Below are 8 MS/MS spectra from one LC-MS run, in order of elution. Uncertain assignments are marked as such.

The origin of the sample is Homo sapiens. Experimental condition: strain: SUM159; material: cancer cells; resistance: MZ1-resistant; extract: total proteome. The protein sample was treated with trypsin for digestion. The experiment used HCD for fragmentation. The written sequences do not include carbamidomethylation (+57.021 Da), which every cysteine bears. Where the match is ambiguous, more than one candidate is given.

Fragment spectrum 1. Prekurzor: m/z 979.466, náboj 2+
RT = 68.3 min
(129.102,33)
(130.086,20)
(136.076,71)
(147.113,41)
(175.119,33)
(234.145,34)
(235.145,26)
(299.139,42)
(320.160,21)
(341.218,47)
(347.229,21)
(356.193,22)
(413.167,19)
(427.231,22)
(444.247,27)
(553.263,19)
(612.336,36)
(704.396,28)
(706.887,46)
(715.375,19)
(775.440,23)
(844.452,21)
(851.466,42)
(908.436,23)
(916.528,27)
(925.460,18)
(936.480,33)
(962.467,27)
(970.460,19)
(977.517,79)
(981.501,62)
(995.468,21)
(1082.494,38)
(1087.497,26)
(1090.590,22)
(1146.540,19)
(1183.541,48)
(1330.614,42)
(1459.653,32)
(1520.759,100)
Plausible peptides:
  VYGAQNEM(+15.99)CLATQQLSK picked at isotope +1, fairly confident, 85%
  none of these, doubtful, 15%
Calculated monoisotopic mass: 1955.9081 Da; Explained intensity: 22%; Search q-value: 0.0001
Ion assignments: immonium Y 136.076; y1 147.113; y2 234.145; y1-18 129.102; y6 704.396; a2 235.145; b3 320.160; y3 347.229; y1-17 130.086

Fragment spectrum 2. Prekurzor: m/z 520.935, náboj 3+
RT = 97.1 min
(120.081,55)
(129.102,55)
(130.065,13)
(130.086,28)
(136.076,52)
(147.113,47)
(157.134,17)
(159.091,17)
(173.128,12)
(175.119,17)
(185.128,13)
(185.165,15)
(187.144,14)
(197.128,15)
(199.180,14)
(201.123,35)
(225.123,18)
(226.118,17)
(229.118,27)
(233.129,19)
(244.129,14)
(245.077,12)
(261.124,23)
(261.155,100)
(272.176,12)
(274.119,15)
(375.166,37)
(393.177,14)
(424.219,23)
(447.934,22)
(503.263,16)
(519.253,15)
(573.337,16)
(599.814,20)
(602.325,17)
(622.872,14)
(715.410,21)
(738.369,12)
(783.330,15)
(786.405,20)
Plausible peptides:
  M(+15.99)TIAQSLEHSWIK picked at isotope +1, tentative, 40%
  none of these, tentative, 60%
Ion assignments: y1-18 129.102; y1 147.113; y1-17 130.086; y10^2 599.814; immonium W 159.091

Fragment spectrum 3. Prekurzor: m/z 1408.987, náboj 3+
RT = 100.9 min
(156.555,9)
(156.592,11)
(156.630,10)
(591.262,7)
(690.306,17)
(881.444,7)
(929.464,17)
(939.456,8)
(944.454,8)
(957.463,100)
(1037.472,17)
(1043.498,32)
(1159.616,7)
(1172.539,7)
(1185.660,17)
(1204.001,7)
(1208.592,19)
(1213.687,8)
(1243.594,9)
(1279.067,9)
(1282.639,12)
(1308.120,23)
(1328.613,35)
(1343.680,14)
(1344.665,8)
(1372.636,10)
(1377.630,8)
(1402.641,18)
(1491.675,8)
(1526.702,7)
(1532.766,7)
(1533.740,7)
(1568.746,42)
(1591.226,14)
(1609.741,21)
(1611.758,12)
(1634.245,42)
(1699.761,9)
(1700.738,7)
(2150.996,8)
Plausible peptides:
  ERSTSEPAVPPEEAEPHTEPEEQVPVEAEPQNIEDEAK picked at isotope +1, fairly confident, 90%
Calculated monoisotopic mass: 4222.9302 Da; Explained intensity: 69%; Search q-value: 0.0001
Ion assignments: b9 957.463; y14 1568.746; y29^2 1634.245; b24^2 1328.613; y9 1043.498; y23^2 1308.120; b15 1609.741; precursor-18^3 1402.641; a9 929.464; b19^2 1037.472; b6 690.306; b29^2 1591.226; y12 1372.636; y11 1243.594; b23^2 1279.067; y19 2150.996; b9-18 939.456; y5 591.262; y10 1172.539; b28^2 1526.702

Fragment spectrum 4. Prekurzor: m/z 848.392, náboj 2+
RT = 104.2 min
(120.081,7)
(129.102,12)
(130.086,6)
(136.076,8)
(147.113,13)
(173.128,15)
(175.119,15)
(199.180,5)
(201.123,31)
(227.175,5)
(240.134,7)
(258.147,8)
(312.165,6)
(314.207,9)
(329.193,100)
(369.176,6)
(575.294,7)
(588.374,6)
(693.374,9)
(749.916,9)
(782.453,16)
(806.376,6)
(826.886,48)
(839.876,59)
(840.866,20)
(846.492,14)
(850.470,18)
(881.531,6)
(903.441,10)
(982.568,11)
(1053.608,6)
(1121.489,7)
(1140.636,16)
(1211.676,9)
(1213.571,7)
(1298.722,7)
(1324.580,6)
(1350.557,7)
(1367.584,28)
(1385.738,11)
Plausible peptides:
  (+43.01)-IFRDGEEAGAYDGPR, doubtful, 30%
  none of these, leaning, 70%
Ion assignments: y3 329.193; precursor-17^2 839.876; b12 1367.584; y1 175.119; a1 129.102; immonium Y 136.076; b12-17 1350.557; b4 575.294; immonium F 120.081; y11 1121.489; y3-17 312.165; y8 806.376

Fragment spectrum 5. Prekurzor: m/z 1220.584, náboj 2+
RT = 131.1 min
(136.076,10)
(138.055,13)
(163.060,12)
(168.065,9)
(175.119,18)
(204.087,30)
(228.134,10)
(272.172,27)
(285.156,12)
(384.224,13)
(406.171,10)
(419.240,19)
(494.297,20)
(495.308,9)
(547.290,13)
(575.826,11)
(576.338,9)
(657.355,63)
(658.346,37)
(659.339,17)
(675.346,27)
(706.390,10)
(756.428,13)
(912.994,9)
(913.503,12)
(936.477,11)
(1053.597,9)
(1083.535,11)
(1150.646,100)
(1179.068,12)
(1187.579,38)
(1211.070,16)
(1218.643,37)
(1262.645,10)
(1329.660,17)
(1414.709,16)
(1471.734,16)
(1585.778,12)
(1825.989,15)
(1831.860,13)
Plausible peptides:
  GSEGLYM(+15.99)VNGPPHFTESTVFPR picked at isotope +2, confident, 99%
Calculated monoisotopic mass: 2437.1372 Da; Explained intensity: 31%; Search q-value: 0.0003
Ion assignments: precursor-64^2 1187.579; y2 272.172; y3 419.240; y1 175.119; y11^2 659.339; precursor-17^2 1211.070; y12 1414.709; y13 1471.734; y16 1831.860; y14 1585.778; y8 936.477; y9 1083.535; immonium Y 136.076; y6 706.390

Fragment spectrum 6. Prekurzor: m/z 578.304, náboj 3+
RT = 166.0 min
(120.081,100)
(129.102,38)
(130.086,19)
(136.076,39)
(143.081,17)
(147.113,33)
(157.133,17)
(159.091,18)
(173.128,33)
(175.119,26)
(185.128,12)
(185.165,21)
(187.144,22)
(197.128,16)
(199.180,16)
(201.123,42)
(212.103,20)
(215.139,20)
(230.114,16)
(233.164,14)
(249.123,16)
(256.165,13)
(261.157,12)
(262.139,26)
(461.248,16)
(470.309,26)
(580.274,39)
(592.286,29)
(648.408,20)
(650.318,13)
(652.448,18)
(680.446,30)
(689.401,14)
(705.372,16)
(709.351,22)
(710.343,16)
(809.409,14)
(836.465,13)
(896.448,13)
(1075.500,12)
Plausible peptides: unidentified

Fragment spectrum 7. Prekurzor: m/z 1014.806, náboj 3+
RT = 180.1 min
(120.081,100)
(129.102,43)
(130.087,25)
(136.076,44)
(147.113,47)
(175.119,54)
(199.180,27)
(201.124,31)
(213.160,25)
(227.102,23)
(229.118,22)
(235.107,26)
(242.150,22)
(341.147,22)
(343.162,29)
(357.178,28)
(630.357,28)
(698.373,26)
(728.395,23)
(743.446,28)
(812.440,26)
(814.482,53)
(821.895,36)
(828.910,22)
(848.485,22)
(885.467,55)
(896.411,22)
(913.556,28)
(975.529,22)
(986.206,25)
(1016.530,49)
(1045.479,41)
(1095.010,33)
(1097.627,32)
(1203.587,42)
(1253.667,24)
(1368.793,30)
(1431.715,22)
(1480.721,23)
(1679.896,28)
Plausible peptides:
  FSFSGNTLVSSSADPEGHFETPIW(+31.99)IER, doubtful, 30%
  none of these, leaning, 70%
Ion assignments: immonium F 120.081; y1 175.119; y18^2 1045.479; y13^2 821.895; y19^2 1095.010; b2 235.107

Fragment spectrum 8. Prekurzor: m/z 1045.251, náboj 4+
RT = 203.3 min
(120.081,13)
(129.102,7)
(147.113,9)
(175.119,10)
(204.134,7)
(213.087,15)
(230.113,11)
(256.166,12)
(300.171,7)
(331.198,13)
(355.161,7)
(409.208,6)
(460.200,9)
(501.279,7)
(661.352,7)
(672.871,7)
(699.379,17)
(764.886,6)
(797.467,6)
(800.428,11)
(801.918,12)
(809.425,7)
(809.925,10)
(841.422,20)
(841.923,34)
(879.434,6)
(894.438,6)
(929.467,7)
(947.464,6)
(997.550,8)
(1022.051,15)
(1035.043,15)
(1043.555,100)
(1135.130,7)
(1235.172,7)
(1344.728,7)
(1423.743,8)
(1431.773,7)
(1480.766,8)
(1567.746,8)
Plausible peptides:
  GLGCQTLGPHNPTPPPSLDM(+15.99)FAEELAEEELETPTPTQR picked at isotope +2, tentative, 50%
  none of these, tentative, 50%
Ion assignments: y6 699.379; immonium F 120.081; y7 800.428; y1 175.119; y8 929.467; y4 501.279